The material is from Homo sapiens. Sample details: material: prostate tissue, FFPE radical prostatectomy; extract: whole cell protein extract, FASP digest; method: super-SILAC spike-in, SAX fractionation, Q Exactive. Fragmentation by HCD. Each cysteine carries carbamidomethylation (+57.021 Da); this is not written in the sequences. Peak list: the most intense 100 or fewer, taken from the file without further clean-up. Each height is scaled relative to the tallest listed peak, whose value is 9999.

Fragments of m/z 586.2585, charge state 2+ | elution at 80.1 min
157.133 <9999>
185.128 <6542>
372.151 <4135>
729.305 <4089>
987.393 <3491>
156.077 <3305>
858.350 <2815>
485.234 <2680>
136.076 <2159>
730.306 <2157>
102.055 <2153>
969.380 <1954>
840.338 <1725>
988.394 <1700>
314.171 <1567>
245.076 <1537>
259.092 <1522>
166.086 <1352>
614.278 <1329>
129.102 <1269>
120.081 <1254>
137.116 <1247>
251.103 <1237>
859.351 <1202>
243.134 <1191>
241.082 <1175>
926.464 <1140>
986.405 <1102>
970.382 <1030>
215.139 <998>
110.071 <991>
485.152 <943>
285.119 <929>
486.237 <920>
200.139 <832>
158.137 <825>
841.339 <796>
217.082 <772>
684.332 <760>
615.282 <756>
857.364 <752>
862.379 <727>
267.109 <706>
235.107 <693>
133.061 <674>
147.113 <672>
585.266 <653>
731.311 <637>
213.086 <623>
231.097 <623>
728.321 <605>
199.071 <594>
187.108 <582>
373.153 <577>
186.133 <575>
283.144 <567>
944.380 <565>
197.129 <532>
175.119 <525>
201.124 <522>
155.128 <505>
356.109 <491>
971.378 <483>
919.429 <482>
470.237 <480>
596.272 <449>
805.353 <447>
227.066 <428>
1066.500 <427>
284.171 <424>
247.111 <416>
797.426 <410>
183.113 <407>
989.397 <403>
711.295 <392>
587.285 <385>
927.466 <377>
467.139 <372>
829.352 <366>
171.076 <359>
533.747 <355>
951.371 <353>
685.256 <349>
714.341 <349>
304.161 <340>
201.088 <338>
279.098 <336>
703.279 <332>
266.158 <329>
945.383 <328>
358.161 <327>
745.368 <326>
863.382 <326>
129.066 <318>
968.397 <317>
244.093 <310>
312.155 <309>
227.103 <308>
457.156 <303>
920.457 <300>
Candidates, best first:
  ALEEN(deam)EISEH: 99%
Calculated monoisotopic mass: 1170.5041 Da
Share of listed intensity explained: 68%
Species: Homo sapiens
Precursor neutral mass: 1170.502 Da
Order not fixed by the main ion series: A1-L2
Fragment matches:
Imm-E	102.055
Imm-H	110.071
y1	156.077
a2	157.133
a2 13C	158.137
int(IS-H2O)	183.113
b2	185.128
b2 13C	186.133
int(SE-H2O)	199.071
int(IS)	201.124
int(LE-CO)	215.139
int(SE)	217.082
int(EN(deam)-H2O)	227.066
int(EE-CO)	231.097
int(EE-H2O)	241.082
int(LE)	243.134
int(EN(deam))	245.076
int(EE)	259.092
y2-H2O	267.109
y2	285.119
b3	314.171
int(N(deam)EI)	358.161
y3	372.151
y3 13C	373.153
y4	485.234
y4 13C	486.237
y5-H2O	596.272
y5	614.278
y5 13C	615.282
y6-H2O	711.295
y6	729.305
y6 13C	730.306
y6 13C2	731.311
y7-H2O	840.338
y7-H2O 13C	841.339
y7	858.350
y7 13C	859.351
y8-H2O	969.380
y8-H2O 13C	970.382
y8-H2O 13C2	971.378
y8	987.393
y8 13C	988.394
y8 13C2	989.397